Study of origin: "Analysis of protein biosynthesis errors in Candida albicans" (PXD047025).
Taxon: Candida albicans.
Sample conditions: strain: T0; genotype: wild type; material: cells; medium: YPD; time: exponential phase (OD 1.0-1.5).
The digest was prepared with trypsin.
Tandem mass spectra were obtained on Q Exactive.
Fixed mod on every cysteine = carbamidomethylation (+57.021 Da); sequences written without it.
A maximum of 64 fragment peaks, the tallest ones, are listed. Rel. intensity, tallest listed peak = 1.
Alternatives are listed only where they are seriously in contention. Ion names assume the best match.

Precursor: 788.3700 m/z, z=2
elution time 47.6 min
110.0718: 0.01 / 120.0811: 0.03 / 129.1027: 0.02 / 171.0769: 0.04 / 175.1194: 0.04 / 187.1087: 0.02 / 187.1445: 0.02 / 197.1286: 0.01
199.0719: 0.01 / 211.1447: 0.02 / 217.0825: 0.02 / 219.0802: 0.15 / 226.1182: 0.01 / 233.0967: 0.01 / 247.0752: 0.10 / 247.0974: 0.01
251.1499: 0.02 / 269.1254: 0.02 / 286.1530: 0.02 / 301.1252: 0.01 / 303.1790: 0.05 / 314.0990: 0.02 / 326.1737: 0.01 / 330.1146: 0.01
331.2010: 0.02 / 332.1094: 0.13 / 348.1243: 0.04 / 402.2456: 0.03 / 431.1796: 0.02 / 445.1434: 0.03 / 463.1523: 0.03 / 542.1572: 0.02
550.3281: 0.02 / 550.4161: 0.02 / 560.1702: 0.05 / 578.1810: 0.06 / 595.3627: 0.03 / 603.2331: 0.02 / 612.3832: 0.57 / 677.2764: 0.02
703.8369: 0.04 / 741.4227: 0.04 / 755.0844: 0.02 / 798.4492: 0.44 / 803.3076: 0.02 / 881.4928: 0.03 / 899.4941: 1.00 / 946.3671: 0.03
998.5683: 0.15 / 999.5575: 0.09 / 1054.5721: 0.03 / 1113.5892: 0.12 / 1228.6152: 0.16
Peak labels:
y1	175.1194
int TD-H2O	199.0719
int PL	211.1447
int TD	217.0825
a2	219.0802
int MT	233.0967
b2	247.0752
y2-NH3	286.1530
y2	303.1790
int TDD-H2O	314.0990
b3-H2O	330.1146
int TDD	332.1094
b3	348.1243
y3	402.2456
int TDDV	431.1796
b4-H2O	445.1434
b4	463.1523
b5-H2O	560.1702
b5	578.1810
y5-NH3	595.3627
y5	612.3832
y6	741.4227
y7	798.4492
y8-H2O	881.4928
y8	899.4941
y9	998.5683
y10	1113.5892
y11	1228.6152
Matches:
* DMTDDVTGEPLVQR - high
Formula: C64H106N18O26S; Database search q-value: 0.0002; Protein's organism: Candida albicans; Neutral mass: 1574.725 Da